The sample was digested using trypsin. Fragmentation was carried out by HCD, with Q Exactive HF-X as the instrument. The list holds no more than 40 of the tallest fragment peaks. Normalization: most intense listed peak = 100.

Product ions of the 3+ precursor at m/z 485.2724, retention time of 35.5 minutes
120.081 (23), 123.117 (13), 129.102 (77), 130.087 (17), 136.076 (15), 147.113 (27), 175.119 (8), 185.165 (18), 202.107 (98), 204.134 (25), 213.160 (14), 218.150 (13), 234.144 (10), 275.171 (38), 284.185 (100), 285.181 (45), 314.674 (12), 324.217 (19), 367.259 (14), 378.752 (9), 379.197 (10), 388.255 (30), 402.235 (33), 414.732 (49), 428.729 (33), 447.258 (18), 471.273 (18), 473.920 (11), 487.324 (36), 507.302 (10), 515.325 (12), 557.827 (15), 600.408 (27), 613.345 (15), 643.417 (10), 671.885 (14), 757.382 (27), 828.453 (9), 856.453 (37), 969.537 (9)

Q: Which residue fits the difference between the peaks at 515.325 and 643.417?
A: The gap equals 128.092 and corresponds to lysine (K), which has a residue mass of 128.095.

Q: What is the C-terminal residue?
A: Lysine, written K.

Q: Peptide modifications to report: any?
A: No reportable modification.

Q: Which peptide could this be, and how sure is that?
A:
#1 NPQTGAEIKIPASK	confident

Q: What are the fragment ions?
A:
- y1-H2O, 129.102
- y1-NH3, 130.087
- y1, 147.113
- y2, 234.144
- y7^2+, 378.752
- y4, 402.235
- y13^3+, 447.258
- y10^2+, 507.302
- y5, 515.325
- y11^2+, 557.827
- y12-NH3^2+, 613.345
- y6, 643.417
Likely co-fragmented peptide: IKRDDEVIVIAGK, charge 3, m/z 485.96; its peaks: y2 204.134, y3 275.171, y4 388.255, y5 487.324, y6 600.408, b6 757.382, b7 856.453, b8 969.537